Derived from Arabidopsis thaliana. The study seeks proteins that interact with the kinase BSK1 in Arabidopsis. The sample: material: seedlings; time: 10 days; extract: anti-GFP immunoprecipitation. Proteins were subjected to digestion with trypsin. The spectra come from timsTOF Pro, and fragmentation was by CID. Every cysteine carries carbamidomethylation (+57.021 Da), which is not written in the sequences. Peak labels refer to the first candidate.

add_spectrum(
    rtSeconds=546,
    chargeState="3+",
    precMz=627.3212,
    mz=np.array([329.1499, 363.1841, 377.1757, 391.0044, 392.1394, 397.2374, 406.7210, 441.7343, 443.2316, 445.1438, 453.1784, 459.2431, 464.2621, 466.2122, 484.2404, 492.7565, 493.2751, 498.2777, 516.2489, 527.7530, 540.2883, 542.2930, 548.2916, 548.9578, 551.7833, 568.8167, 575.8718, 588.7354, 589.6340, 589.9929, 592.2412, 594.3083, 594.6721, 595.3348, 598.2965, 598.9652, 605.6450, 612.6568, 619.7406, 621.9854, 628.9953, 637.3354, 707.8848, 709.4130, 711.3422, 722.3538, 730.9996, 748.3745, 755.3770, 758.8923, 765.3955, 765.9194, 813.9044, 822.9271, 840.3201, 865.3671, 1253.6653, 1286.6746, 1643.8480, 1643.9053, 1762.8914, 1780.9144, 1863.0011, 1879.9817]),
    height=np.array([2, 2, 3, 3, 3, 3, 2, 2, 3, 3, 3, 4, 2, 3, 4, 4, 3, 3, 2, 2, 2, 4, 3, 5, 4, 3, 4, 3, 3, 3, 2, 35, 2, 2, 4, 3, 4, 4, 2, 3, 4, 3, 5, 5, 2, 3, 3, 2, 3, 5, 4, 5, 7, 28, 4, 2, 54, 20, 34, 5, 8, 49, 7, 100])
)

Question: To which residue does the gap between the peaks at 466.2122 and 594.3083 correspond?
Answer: The spacing of 128.0961 matches lysine (K), whose residue mass is 128.0950.

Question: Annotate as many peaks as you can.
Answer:
- 498.28: y8^2
- 1286.67: y11
- 707.88: y12^2
- 765.40: y13^2
- 1643.85: y14
- 1780.91: y15
- 466.21: b4
- 594.31: b5
- 748.37: b7
- 443.23: b8^2
- 492.76: b9^2
- 542.29: b10^2
- 813.90: y14-17^2
- 1762.89: y15-18
- 484.24: b9-17^2
- 598.30: b11-17^2
- 1879.98: precursor

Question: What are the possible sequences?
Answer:
#1 VHNDKPGHVVESSYRR, firm

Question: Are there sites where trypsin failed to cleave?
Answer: 1 altogether: after R15.

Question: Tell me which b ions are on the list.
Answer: b4, b5, b7, b8, b9 and b10.